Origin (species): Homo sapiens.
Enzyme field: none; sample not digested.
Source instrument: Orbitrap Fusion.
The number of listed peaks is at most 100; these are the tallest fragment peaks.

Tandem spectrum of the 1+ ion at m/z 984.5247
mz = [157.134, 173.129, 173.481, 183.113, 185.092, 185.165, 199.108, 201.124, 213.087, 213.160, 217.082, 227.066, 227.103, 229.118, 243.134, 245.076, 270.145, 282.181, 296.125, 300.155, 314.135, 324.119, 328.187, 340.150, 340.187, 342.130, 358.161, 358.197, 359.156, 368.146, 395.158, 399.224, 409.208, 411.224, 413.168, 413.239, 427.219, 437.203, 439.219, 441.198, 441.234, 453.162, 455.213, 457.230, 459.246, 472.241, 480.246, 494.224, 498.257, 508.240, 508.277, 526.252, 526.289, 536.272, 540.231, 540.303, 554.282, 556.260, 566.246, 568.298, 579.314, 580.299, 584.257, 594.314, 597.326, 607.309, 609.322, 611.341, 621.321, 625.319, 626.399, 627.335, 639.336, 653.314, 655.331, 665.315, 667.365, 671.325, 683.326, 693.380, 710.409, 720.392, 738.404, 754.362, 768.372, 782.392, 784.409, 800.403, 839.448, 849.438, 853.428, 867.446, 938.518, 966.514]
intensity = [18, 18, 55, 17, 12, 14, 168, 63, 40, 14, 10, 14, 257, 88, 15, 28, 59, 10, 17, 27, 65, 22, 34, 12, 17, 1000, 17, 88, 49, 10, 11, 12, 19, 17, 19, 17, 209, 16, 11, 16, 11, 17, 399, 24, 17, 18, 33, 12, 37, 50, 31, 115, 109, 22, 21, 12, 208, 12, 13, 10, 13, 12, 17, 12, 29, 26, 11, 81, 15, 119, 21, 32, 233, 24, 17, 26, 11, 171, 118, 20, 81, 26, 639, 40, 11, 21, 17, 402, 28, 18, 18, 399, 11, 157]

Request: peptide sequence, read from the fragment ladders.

The precursor at m/z 984.5247, charge 1+, has a neutral mass of 983.517 Da.

b series, reading in from the N-terminus, initial value a proton (1.007):
b ion 282.181: +281.174 = residues left unassigned
b ion 411.224: +129.043 = E
b ion 526.252: +115.028 = D
b ion 639.336: +113.084 = L/I
b ion 738.404: +99.068 = V
b ion 867.446: +129.042 = E
Delta (MH+ - H2O - last b): 99.07 = V

Reading, N- to C-terminus: <gap 281.174>EDLVEV (unresolved stretches are given as masses). L stands for leucine or isoleucine, which have the same mass.

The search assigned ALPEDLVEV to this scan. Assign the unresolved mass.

281.174: ALP, 281.174 by calculation
The whole peptide comes to 983.518 Da, against 983.517 measured.

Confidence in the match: 0.99
What each peak is:
| m/z | ion |
|---|---|
| 157.134 | a2 |
| 229.118 | y2-H2O |
| 282.181 | b3 |
| 324.119 | internal PED-H2O |
| 328.187 | y3-H2O |
| 340.150 | internal EDL-H2O |
| 340.187 | internal LPE |
| 342.130 | internal PED |
| 358.161 | internal EDL |
| 411.224 | b4 |
| 455.213 | internal LPED |
| 457.230 | internal EDLV |
| 498.257 | a5 |
| 508.240 | b5-H2O |
| 526.252 | b5 |
| 554.282 | internal PEDLV |
| 611.341 | a6 |
| 621.321 | b6-H2O |
| 639.336 | b6 |
| 683.326 | internal PEDLVE |
| 710.409 | a7 |
| 720.392 | b7-H2O |
| 738.404 | b7 |
| 782.392 | y7-H2O |
| 800.403 | y7 |
| 839.448 | a8 |
| 849.438 | b8-H2O |
| 867.446 | b8 |
| 966.514 | precursor-H2O |